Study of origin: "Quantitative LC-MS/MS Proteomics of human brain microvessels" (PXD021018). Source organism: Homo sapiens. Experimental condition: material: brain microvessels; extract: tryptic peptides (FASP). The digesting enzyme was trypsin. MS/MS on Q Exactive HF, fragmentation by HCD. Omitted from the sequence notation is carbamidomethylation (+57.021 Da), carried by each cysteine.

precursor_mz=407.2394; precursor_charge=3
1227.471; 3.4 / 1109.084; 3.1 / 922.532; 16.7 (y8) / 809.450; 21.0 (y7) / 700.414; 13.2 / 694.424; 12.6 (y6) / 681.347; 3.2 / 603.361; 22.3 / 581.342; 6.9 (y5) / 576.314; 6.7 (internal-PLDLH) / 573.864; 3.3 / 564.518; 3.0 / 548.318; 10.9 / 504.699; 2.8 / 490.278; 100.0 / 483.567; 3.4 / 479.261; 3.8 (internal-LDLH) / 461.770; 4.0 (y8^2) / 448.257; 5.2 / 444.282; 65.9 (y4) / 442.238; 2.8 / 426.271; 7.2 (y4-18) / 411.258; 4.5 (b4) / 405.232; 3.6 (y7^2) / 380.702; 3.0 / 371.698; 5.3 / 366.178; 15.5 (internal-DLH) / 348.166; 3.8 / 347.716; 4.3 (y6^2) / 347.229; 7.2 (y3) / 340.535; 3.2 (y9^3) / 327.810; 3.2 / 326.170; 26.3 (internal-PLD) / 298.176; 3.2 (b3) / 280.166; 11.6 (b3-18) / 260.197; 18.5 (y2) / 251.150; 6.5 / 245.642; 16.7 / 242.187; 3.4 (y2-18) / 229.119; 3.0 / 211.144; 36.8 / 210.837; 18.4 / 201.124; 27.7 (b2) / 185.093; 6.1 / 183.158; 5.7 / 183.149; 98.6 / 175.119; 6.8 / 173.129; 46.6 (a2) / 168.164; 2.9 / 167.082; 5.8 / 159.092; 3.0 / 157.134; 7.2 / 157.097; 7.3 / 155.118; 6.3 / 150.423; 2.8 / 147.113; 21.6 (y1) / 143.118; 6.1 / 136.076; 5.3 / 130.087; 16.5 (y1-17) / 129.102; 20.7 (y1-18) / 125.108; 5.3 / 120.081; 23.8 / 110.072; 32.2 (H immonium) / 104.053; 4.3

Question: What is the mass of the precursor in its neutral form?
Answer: In daltons, 1218.696, from (m/z − 1.00728) × 3.

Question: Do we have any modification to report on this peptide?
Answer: No modifications to list.

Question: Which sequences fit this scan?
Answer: LSPLDLHPSLK
P(correct): 0.99
Not ruled out: none in contention